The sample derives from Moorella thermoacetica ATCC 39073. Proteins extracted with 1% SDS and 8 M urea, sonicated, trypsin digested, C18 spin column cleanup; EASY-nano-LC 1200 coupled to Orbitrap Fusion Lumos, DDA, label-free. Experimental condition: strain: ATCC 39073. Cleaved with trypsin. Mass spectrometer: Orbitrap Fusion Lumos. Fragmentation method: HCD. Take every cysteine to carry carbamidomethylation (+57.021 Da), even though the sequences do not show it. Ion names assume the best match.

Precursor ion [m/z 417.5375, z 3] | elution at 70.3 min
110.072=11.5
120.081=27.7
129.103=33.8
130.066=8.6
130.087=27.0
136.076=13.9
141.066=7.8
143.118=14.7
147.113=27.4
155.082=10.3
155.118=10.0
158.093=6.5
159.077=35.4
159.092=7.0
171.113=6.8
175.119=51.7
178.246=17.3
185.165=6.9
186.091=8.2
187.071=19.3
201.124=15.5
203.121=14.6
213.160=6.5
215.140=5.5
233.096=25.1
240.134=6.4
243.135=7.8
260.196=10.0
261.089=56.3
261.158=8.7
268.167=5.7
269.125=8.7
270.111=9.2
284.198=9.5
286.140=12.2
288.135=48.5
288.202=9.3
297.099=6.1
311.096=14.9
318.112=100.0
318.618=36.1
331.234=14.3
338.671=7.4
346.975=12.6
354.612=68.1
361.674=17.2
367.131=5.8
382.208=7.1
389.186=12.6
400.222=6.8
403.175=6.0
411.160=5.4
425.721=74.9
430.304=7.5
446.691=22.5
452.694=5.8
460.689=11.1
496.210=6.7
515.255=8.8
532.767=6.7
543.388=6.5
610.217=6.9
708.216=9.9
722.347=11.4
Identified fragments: y1 +K = 147.113; y2 +I = 260.196; y3 +A = 331.234; y4 +V = 430.304; y5 +L = 543.388; y8++ +PGD(ca) = 425.721; y10++ +VD = 532.767; b2 +DA = 187.071; b3 +V = 286.140; b7 = 708.216; y1-H2O = 129.103; y1-NH3 = 130.087; a2 = 159.077; int(DPG) = 270.111; int(LVA) = 284.198
Assignment: DAVDPGDLVAIK and a calcium ion in place of two protons (+37.947 Da), position not fixed by the fragments
Probability: 0.90
Not ruled out: n/a
Protein match: 4Fe-4S ferredoxin, iron-sulfur binding protein (Moth_1109, Q2RJG6); Position in protein: 33-44; Species: Moorella thermoacetica